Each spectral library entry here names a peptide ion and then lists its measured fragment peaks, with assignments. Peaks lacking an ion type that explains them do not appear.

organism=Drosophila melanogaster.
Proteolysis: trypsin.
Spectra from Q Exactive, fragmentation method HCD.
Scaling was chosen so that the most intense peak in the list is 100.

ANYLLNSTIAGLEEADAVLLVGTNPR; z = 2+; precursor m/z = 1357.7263
	136.08: 33 Imm-Y
	175.12: 14 y1
	186.09: 33 b2
	249.16: 6 YL-CO internal
	255.14: 12 y2-NH3
	272.17: 34 y2
	277.15: 11 YL internal
	349.15: 72 b3
	386.22: 8 y3
	391.20: 15 NYL internal
	434.24: 12 a4
	445.21: 15 b4-NH3
	462.23: 41 b4
	487.26: 7 y4
	504.28: 11 NYLL internal
	544.28: 100 y5
	575.32: 15 b5
	643.35: 39 y6
	672.33: 15 b6-NH3
	689.35: 12 b6
	756.43: 27 y7
	860.41: 12 b8-NH3
	869.52: 40 y8
	968.58: 6 y9
	973.50: 11 b9-NH3
	1039.63: 26 y10
	1154.64: 14 y11
	1225.67: 16 y12
	1354.73: 22 y13
	1483.77: 27 y14
	1484.78: 28 y14 M+1
	1596.84: 12 y15
	1597.83: 13 y15 M+1
	1653.89: 45 y16
	1724.93: 46 y17
Probability: 99%

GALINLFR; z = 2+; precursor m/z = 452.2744
	101.07: 20 a2
	112.09: 2 Imm-R-NH3
	120.08: 43 Imm-F
	129.07: 14 b2
	157.13: 6 AL-CO internal
	158.09: 6 y1-NH3
	175.12: 36 y1
	185.13: 2 AL internal
	199.18: 32 LI-CO internal
	200.14: 7 IN-CO internal
	214.15: 2 a3
	227.18: 5 LI internal
	228.13: 16 IN internal
	233.16: 6 LF-CO internal
	242.15: 30 b3
	261.16: 4 LF internal
	305.16: 15 y2-NH3
	322.19: 20 y2
	341.22: 8 LIN internal
	375.20: 4 NLF internal
	418.24: 4 y3-NH3
	435.27: 21 y3
	532.29: 14 y4-NH3
	549.31: 100 y4
	645.37: 3 y5-NH3
	662.40: 73 y5
	775.48: 22 y6
Probability: 99%

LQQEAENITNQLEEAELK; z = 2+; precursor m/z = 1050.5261
	101.07: 39 Imm-Q
	102.05: 11 Imm-E
	129.10: 27 y1-H2O
	130.09: 14 y1-NH3
	147.11: 30 y1
	201.09: 23 EA internal
	215.14: 15 IT internal
	225.12: 31 b2-NH3
	228.13: 9 NI internal
	230.11: 13 QE-CO internal
	240.10: 34 QE-H2O internal
	242.15: 100 b2
	244.09: 11 EN internal
	257.12: 17 QQ internal
	258.11: 47 QE internal
	260.20: 41 y2
	311.13: 10 QEA-H2O internal
	315.13: 11 AEN internal
	329.15: 34 QEA internal
	353.18: 11 b3-NH3
	370.21: 43 b3
	371.23: 20 y3-H2O
	386.17: 11 QQE internal
	389.24: 17 y3
	460.27: 37 y4
	482.22: 9 b4-NH3
	499.25: 23 b4
	570.29: 11 b5
	571.30: 14 y5-H2O
	589.32: 40 y5
	699.33: 12 b6
	718.36: 43 y6
	796.35: 18 b7-NH3
	813.38: 13 b7
	831.44: 30 y7
	926.45: 12 b8
	942.48: 13 y8-NH3
	959.50: 18 y8
	1073.55: 39 y9
	1174.59: 97 y10
	1287.67: 29 y11
	1401.72: 35 y12
	1530.75: 24 y13
	1601.80: 24 y14
	1730.83: 12 y15
Probability: 99%

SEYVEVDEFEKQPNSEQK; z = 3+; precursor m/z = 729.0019
	101.07: 9 Imm-Q
	102.06: 11 Imm-E
	120.08: 22 Imm-F
	129.10: 31 y1-H2O
	130.09: 12 y1-NH3
	136.08: 100 Imm-Y
	147.11: 25 y1
	189.09: 67 a2
	217.08: 76 b2
	257.16: 9 y2-H2O
	258.14: 12 y2-NH3
	275.17: 10 y2
	344.15: 7 EVD internal
	380.15: 24 b3
	491.25: 8 y4
	702.34: 52 y6
	739.84: 11 y12^2+
	789.38: 9 y13^2+
	789.88: 10 y13^2+ M+1
	813.38: 14 y7-NH3
	830.40: 15 y7
	844.89: 7 y14-H2O^2+
	845.39: 8 y14-NH3^2+
	853.89: 19 y14^2+
	903.43: 11 y15^2+
	958.50: 11 y8
	984.96: 8 y16^2+
	1087.54: 8 y9
	1234.61: 7 y10
	1478.68: 7 y12
Probability: 99%